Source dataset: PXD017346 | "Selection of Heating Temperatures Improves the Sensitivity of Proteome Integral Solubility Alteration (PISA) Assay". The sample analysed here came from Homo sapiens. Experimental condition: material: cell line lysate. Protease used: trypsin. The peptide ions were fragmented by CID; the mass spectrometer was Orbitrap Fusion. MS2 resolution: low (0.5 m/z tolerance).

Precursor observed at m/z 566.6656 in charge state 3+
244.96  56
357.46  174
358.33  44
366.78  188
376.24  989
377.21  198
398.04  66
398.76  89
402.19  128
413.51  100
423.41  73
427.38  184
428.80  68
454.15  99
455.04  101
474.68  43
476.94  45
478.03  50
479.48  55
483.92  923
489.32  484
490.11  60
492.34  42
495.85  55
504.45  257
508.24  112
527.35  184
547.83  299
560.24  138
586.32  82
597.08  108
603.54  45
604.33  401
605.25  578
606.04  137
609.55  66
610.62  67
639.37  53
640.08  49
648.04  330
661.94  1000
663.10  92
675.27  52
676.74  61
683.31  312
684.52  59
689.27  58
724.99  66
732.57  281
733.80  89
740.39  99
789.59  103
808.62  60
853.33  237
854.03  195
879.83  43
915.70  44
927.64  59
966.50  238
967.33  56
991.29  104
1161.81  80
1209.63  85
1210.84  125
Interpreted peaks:
y4²⁺	366.78
y1	376.24
y1 iso1	377.21
b3	402.19
y5²⁺	423.41
b8²⁺	427.38
b9-H2O²⁺	474.68
b9²⁺	483.92
y2	489.32
y7²⁺	508.24
b10²⁺	547.83
y3-H2O	586.32
y3	604.33
b11²⁺	605.25
b12²⁺	661.94
b6	683.31
b7	740.39
b8	853.33
b9	966.50
b9 iso1	967.33
b11	1209.63
First choice: C[Carbamidomethyl]QLPALGLLQDIK[TMT6plex] (99%)
PTMs: carbamidomethylation on C1 and a TMT 6/10/11-plex tag on K13
Elemental formula: C73[13C]4H133N18[15N]O21S
Monoisotopic mass: 1696.9749 Da
Protein: E3 ubiquitin-protein ligase TRIM11 (TRIM11, Q96F44)
Species: Homo sapiens
Neutral mass: 1696.975 Da